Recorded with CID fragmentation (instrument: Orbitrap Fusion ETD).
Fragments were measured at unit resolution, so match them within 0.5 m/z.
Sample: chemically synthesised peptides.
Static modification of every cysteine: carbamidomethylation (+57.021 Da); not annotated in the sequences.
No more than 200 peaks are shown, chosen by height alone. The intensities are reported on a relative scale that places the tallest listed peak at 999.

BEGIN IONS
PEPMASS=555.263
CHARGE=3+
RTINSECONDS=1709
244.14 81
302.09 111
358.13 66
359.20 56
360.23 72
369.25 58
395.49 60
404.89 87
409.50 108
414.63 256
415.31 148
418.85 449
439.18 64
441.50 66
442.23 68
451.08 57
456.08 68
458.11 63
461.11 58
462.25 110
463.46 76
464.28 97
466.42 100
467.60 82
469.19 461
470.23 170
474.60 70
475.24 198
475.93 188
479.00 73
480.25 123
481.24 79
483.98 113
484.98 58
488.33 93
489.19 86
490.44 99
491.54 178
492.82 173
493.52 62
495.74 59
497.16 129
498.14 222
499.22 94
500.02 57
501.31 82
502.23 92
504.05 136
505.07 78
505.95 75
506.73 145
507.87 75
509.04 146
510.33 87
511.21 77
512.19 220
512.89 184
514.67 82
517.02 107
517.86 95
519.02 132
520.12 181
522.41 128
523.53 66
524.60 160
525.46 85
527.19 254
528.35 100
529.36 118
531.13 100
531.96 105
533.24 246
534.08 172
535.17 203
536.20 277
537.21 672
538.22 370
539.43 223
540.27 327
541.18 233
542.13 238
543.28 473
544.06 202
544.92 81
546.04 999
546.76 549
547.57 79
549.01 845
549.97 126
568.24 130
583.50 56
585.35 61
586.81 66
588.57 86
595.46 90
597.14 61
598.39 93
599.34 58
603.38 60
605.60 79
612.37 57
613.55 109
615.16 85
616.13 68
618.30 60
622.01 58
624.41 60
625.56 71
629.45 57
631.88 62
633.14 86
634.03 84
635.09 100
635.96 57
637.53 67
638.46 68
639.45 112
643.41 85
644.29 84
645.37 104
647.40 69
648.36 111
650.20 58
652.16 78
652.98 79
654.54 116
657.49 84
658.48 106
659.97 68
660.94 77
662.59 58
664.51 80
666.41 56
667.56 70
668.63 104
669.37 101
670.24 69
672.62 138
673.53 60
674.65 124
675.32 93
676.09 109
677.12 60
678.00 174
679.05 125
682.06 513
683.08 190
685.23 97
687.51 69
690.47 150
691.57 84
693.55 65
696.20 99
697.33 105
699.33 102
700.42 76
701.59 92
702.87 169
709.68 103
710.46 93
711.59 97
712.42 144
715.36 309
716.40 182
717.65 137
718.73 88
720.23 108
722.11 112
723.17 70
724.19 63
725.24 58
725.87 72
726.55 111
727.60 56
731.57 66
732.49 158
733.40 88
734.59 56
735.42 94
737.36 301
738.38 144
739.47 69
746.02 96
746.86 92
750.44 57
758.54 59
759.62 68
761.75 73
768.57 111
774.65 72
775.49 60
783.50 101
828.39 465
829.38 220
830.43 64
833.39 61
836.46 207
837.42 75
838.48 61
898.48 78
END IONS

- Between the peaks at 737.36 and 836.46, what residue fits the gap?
  A residue mass of 99.07, that of valine (V), matches the observed gap of 99.10.

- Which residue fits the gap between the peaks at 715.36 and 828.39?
  Here the gap is 113.03, a match for leucine or isoleucine (L/I) with its residue mass of 113.08.

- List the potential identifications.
  HILDGGSGVIM[Oxidation]EHPGE
Confidence in the match: 99%

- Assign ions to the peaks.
  302.09 (y3), 418.85 (b9^2), 439.18 (y4), 464.28 (y8^2), 475.24 (b10^2), 492.82 (y9^2), 549.01 (b11^2), 568.24 (y5), 613.55 (b12^2), 682.06 (b13^2), 715.36 (y6), 716.40 (y6 M+1), 737.36 (b8), 738.38 (b8 M+1), 828.39 (y7), 829.38 (y7 M+1), 836.46 (b9), 837.42 (b9 M+1)

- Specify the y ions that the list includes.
  y3, y4, y5, y6, y7, y8 and y9.

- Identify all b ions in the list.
  b8, b9, b10, b11, b12 and b13.

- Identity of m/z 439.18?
  m/z 439.18: y4, the last 4 residues (HPGE), charge 1+.